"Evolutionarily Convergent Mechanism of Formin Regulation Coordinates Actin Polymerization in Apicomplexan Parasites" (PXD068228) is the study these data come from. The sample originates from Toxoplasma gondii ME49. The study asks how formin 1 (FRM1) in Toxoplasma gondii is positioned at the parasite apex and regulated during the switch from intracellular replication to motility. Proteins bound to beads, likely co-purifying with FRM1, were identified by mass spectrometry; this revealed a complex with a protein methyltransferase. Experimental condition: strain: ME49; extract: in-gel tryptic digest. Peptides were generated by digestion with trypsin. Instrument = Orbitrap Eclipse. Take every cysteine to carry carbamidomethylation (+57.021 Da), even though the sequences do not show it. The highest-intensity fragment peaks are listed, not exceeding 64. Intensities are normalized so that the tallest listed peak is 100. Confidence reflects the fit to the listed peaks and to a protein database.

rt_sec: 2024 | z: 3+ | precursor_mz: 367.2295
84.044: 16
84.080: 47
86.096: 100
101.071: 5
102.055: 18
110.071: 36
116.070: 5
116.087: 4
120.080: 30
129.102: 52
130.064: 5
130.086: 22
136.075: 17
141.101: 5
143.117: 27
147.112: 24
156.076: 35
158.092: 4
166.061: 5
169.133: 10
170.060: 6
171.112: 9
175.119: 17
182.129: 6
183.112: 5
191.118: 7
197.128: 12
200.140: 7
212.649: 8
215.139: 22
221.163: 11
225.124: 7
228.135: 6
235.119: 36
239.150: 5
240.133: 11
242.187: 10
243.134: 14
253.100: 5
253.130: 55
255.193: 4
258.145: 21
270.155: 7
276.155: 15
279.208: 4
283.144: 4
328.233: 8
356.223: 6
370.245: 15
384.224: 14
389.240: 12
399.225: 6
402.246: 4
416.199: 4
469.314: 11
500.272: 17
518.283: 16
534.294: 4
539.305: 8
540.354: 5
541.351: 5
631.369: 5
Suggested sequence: LKQVLELEK
Confidence: near certain
Share of listed intensity explained: 45%
Backbone bonds with an ion: 7 of 8
Observed mass: 1098.667 Da
Annotation:
* 86.096 = immonium L/I
* 129.102 = y(1)-H2O
* 84.080 = immonium K-NH3
* 147.112 = y(1)
* 130.086 = y(1)-NH3
* 258.145 = y(2)-H2O
* 102.055 = immonium E
* 500.272 = y(4)-H2O
* 84.044 = immonium E-H2O
* 518.283 = y(4)
* 276.155 = y(2)
* 370.245 = b(3)
* 389.240 = y(3)
* 469.314 = b(4)
* 242.187 = b(2)
* 356.223 = b(6)++
* 101.071 = immonium Q
* 631.369 = y(5)